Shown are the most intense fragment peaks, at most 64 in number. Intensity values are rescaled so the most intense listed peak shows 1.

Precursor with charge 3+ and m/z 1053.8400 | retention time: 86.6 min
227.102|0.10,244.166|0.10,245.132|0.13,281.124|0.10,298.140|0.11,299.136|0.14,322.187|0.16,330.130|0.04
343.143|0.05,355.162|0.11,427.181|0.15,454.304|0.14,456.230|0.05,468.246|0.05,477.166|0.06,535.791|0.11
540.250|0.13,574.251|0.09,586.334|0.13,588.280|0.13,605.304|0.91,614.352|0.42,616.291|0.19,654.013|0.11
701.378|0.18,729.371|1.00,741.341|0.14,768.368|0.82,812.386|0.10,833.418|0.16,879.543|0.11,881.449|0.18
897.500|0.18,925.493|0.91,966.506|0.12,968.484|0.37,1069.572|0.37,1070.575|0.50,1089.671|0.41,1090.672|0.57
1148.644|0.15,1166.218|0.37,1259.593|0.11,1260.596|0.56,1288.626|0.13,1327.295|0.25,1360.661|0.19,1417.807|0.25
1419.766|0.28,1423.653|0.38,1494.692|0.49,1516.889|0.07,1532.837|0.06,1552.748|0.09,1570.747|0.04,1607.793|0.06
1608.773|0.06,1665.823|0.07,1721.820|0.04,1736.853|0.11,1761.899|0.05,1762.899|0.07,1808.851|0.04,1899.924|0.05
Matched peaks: 227.102 = int. PE | 298.140 = int. PEA | 322.187 = y2 | 330.130 = int. EAE | 427.181 = int. PEAE | 588.280 = y5-17 | 605.304 = y5 | 616.291 = b5 | 701.378 = a6 | 729.371 = b6 | 768.368 = y6 | 833.418 = b15^2 | 881.449 = y7 | 897.500 = a8 | 925.493 = b8 | 968.484 = y8 | 1260.596 = y10 | 1423.653 = y11 | 1494.692 = y12 | 1552.748 = b14 | 1665.823 = b15 | 1721.820 = y14 | 1736.853 = b16 | 1808.851 = y15 | 1899.924 = b17
Likeliest peptide: RDNMVIPVPEAESNIAYYESIYPGEFR (0.99)
Calculated mass: 3158.5019 Da | Mass error: -1.2 ppm | Matched intensity: 54% | Bond coverage: 14 of 26 | Protein: Enhancer of polycomb homolog 1 (Epc1, Q8C9X6) | Neutral mass: 3158.498 Da

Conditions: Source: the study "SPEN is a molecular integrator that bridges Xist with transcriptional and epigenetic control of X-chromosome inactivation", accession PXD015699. Species of origin: Mus musculus. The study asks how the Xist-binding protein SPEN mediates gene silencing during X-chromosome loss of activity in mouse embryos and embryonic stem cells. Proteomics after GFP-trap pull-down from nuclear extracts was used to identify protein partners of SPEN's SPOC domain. Sample details: material: nuclear extract; extract: GFP-trap immunoprecipitate. The digestion used trypsin. Spectra from Q Exactive HF-X, fragmentation method HCD.